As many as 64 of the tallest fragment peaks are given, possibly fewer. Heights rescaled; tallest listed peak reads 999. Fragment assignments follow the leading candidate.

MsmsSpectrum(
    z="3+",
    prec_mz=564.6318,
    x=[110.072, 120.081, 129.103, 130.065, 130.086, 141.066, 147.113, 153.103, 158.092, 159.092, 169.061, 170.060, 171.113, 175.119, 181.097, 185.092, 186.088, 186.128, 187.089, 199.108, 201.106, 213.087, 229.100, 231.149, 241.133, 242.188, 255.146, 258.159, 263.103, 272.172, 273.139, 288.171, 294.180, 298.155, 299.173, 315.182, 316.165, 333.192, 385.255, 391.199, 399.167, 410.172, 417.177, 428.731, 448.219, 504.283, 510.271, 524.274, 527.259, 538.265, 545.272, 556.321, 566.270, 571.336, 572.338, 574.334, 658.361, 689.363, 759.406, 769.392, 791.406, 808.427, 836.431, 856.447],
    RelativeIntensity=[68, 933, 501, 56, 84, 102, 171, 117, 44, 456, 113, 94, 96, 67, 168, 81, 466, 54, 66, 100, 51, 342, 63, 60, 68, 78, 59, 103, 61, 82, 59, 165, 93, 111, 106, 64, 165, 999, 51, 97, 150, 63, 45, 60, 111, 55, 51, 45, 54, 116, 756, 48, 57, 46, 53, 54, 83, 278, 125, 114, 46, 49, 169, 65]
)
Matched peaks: 120.081 = immonium F, 129.103 = y1-18, 130.086 = y1-17, 147.113 = y1, 158.092 = a2, 159.092 = immonium W, 169.061 = b2-17, 171.113 = internal PT-28, 181.097 = internal PT-18, 185.092 = internal PD-28, 186.088 = b2, 187.089 = b2 M+1, 199.108 = internal PT, 213.087 = internal PD, 242.188 = internal IK, 263.103 = internal FD, 273.139 = y4(2+), 299.173 = b3, 315.182 = y2-18, 316.165 = y2-17, 333.192 = y2, 391.199 = internal KFD, 399.167 = internal PDW, 410.172 = internal FDF, 428.731 = y7(2+), 448.219 = y3, 504.283 = internal IKFD, 524.274 = internal PTLPD, 527.259 = y4-18, 538.265 = internal KFDF, 545.272 = y4, 556.321 = b5-18, 574.334 = b5, 658.361 = y5, 689.363 = b6, 759.406 = y6, 836.431 = b7, 856.447 = y7
Best match: ANIKFDFPTLPDWK (99%)
Modified residues: none | Formula: C82H118N18O21 | Mass error: +1.0 ppm | Intensity explained: 80% | Bonds covered: 11 of 13 | From protein: Fatty acid synthase subunit alpha (cel-1, V5IMT9) | Location: 955-968 | Observed mass: 1690.874 Da | Order not shown by the fragments: A1-N2, K4-F5

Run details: Organism of origin: Neurospora crassa. Sample details: strain: FGSC 2489; genotype: wild type; medium: Vogel's salts, pre-grown on 2% sucrose; treatment: D-galacturonic acid + L-rhamnose; dose: 1 mM each; time: 2 minute. Proteins were proteolysed with trypsin. The data come from Q Exactive.